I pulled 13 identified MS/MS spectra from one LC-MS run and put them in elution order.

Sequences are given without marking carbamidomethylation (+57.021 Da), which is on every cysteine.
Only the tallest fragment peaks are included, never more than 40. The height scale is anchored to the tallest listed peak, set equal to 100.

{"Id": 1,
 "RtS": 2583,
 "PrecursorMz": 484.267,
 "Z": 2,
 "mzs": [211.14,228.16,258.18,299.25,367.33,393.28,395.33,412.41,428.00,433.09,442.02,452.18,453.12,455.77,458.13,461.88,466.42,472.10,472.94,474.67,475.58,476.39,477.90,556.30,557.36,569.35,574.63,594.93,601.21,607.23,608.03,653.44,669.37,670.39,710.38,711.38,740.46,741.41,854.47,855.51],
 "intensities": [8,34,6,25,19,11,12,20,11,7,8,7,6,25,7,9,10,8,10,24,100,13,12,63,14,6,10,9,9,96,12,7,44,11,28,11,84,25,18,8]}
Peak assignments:
b2-NH3 211.14
b2 228.16
b3 299.25
y3 393.28
b4-NH3 395.33
b4 412.41
y7++ 428.00
precursor-H2O++ 475.58
y4 556.30
y5 669.37
y5 isotope 670.39
y6 740.46
y6 isotope 741.41
y7 854.47
y7 isotope 855.51
Proposed peptide: INAIYVM[Oxidation]K (99%)

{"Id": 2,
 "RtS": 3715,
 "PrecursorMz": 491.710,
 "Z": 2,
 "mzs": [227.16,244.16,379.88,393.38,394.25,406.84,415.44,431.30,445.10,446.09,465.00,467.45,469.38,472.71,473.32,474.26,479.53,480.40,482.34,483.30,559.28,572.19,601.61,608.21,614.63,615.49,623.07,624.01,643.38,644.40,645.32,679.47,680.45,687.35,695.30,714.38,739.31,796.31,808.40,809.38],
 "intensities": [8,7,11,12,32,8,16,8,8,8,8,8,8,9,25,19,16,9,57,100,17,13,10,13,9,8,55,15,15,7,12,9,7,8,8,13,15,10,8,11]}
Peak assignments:
b2-NH3 227.16
b2 244.16
y3 394.25
precursor-H2O++ 482.34
y5 608.21
y6 739.31
y7 796.31
Proposed peptide: WGMDVSCK (98%)

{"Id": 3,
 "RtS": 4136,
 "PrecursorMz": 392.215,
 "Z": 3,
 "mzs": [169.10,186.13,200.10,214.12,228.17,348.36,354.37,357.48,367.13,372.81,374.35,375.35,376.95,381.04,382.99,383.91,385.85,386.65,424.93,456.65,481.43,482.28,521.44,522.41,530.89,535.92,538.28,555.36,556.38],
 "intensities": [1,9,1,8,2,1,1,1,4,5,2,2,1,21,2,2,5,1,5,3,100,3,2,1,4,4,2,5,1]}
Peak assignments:
a2 186.13
b2 214.12
y6++ 367.13
y7++ 424.93
y8++ 481.43
y9++ 530.89
Proposed peptide: NVIDELSKEK (90%)

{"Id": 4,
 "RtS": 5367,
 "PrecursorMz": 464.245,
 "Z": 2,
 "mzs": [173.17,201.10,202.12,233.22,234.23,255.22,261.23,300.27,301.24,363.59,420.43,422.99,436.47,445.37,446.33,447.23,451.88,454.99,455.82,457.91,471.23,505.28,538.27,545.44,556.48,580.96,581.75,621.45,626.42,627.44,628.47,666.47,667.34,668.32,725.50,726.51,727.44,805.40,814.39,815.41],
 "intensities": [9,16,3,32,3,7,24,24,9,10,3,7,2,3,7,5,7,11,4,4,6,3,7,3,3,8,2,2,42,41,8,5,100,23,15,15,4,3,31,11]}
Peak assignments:
a2 233.22
b2 261.23
precursor-H2O++ 454.99
b4 505.28
y4 538.27
y5 667.34
y5 isotope 668.32
y6 814.39
y6 isotope 815.41
Proposed peptide: IFEDLYK (95%)

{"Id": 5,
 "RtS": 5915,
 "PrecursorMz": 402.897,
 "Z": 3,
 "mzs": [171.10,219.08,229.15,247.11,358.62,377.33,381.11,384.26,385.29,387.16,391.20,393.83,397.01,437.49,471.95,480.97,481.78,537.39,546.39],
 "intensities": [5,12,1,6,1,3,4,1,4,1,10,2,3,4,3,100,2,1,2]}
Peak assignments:
a2 219.08
b2 247.11
precursor-H2O+++ 397.01
y8++ 437.49
y9-H2O++ 471.95
y9++ 480.97
Proposed peptide: DMSSIITALKK (90%)

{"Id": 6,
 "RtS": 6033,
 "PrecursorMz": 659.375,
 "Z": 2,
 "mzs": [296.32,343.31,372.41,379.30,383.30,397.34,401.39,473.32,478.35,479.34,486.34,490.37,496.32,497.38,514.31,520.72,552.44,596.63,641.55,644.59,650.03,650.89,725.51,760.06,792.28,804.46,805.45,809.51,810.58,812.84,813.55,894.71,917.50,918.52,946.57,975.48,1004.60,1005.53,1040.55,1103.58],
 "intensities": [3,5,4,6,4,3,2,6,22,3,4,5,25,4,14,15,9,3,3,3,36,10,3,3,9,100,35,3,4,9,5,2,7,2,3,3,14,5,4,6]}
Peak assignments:
b3-H2O 296.32
b4-H2O 383.30
b4 401.39
y4 473.32
a5 486.34
b5-H2O 496.32
b5 514.31
y10++ 552.44
precursor-H2O++ 650.03
y7 804.46
y7 isotope 805.45
y8 917.50
b9 946.57
y9 1004.60
y9 isotope 1005.53
y10 1103.58
Proposed peptide: LTVSLPSFTPQK (99%)

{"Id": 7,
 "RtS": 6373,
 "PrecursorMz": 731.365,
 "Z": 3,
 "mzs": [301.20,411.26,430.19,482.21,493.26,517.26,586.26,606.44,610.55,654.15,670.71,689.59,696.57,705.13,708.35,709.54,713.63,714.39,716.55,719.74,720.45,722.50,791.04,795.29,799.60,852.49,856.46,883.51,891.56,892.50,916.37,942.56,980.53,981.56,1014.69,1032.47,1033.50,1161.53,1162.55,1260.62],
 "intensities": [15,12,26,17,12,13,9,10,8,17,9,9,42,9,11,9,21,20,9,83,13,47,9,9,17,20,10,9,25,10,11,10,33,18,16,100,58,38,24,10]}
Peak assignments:
y3 411.26
y4 482.21
b5 586.26
b12++ 670.71
y12++ 689.59
b14++ 799.60
y7 852.49
b16++ 891.56
y8 980.53
y8 isotope 981.56
b18-H2O++ 1014.69
Proposed peptide: LTQNEDNLNGLQQELATYK (90%)

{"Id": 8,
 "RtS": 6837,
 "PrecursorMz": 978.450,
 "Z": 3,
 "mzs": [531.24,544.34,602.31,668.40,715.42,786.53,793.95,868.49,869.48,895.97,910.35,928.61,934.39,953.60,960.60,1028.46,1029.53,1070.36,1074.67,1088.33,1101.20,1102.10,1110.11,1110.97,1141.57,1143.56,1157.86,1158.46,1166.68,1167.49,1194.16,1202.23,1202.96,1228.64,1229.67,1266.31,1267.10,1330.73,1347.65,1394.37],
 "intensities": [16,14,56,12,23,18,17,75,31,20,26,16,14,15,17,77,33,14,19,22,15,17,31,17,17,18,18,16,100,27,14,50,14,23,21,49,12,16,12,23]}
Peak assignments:
y4 531.24
y5 602.31
y6 715.42
y7 786.53
b13++ or y20+++ 793.95
b15++ 895.97
b16++ 953.60
y9 1028.46
y9 isotope 1029.53
b18++ 1074.67
b19-H2O++ 1101.20
b19++ 1110.11
y10 1143.56
b20++ 1166.68
b21++ 1202.23
b22++ 1266.31
y12 1347.65
b24++ 1394.37
Proposed peptide: DPWGVRDEPEEFEGFDNQAIAQQQK (90%)

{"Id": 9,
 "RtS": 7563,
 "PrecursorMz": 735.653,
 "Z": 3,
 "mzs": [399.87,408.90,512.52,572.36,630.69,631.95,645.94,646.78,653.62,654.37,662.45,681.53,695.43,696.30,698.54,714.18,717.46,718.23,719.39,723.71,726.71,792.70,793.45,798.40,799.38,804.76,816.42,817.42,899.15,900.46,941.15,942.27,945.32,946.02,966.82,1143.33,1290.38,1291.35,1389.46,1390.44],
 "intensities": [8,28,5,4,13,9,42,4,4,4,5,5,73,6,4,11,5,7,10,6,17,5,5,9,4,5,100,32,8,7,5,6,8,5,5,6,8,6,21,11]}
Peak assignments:
y8++ 408.90
b9++ 572.36
b10++ 645.94
y6 662.45
b11++ 695.43
y7 719.39
y8-H2O 798.40
y8 816.42
y8 isotope 817.42
b7 899.15
b9 1143.33
b10 1290.38
b10 isotope 1291.35
b11 1389.46
b11 isotope 1390.44
Proposed peptide: TGECCCMPFFVPGGTVVMR (90%)

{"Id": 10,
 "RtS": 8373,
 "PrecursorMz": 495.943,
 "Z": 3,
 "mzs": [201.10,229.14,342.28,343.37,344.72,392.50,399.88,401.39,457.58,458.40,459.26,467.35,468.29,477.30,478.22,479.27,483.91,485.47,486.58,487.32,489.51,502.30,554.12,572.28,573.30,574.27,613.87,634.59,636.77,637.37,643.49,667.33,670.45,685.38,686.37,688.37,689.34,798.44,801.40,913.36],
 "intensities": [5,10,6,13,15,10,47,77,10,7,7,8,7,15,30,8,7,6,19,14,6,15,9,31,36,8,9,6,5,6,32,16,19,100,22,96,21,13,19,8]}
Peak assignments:
b2 201.10
b6++ 343.37
y6++ 344.72
b7++ 399.88
y7++ 401.39
b8++ or y8++ 457.58
b4 459.26
b9-H2O++ 483.91
y4 502.30
b5 572.28
y5 573.30
y5 isotope 574.27
b11++ 613.87
y11++ 643.49
b6-H2O 667.33
b12++ 670.45
b6 685.38
b6 isotope 686.37
y6 688.37
y6 isotope 689.34
b7 798.44
y7 801.40
b8 913.36
Proposed peptide: SLEELLLDANQLK (99%)

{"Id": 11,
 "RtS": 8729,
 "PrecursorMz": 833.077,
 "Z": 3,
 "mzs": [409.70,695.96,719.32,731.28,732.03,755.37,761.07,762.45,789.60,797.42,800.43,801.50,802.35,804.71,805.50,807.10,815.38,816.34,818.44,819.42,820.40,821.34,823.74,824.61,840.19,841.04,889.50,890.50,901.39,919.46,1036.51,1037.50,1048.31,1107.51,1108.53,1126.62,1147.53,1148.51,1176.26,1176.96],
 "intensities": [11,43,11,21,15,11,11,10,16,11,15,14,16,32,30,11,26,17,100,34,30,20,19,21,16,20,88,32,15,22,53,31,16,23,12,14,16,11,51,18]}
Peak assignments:
y7++ 409.70
b12++ 695.96
b13++ 731.28
y7-H2O 800.43
b7-H2O 802.35
b14++ 804.71
y7 818.44
y7 isotope 819.42
y8 889.50
y8 isotope 890.50
b8-H2O 901.39
b8 919.46
y9 1036.51
y9 isotope 1037.50
b9 1048.31
y10 1107.51
y10 isotope 1108.53
b20++ 1126.62
b10 1147.53
b10 isotope 1148.51
b21++ 1176.26
Proposed peptide: SIEDM[Oxidation]DIVEVNEAFAPQYLAVK (90%)

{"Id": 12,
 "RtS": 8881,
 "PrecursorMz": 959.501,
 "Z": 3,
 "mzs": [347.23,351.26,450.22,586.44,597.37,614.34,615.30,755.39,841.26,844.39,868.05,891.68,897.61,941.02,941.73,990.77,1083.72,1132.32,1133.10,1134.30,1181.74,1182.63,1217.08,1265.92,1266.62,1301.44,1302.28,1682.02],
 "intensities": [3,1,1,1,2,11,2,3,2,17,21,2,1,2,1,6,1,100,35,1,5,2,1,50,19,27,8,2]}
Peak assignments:
b3 347.23
b6 614.34
b6 isotope 615.30
y24+++ 844.39
y25+++ 868.05
y16++ 891.68
b9 897.61
y17++ 941.02
y18++ 990.77
y21++ 1132.32
y22++ 1181.74
y24++ 1265.92
y25++ 1301.44
Proposed peptide: FQAPAVPSVVVTPGAEYTDIELTGMRK (90%)

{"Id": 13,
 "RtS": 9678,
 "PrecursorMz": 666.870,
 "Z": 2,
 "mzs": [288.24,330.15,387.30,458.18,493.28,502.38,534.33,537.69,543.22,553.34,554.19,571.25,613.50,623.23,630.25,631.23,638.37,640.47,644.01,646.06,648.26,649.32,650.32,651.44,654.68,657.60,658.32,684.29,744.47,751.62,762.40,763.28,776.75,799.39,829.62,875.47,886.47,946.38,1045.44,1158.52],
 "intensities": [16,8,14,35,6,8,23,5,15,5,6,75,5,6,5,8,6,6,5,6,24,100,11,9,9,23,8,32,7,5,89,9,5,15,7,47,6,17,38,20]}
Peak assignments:
y2 288.24
b3 330.15
y3 387.30
b4 458.18
y8-H2O++ 493.28
y8++ 502.38
y4 534.33
y9++ 537.69
a5 543.22
b5-H2O 553.34
b5-NH3 554.19
b5 571.25
y5-H2O 631.23
y5 649.32
y5 isotope 650.32
precursor-H2O++ 657.60
b6 684.29
y6-H2O 744.47
y6 762.40
y6 isotope 763.28
b7 799.39
y7 875.47
b8 946.38
b9 1045.44
b10 1158.52
Proposed peptide: [Gln->pyro-Glu]-QFAQILDFVLR (99%)

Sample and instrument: The sample was prepared from Magallana gigas. Conditions of this sample: material: gill mitochondria; extract: phosphoprotein-enriched mitochondrial proteins. Digestion enzyme: trypsin. Precursors were fragmented using CID. MS2 resolution: low (0.5 m/z tolerance).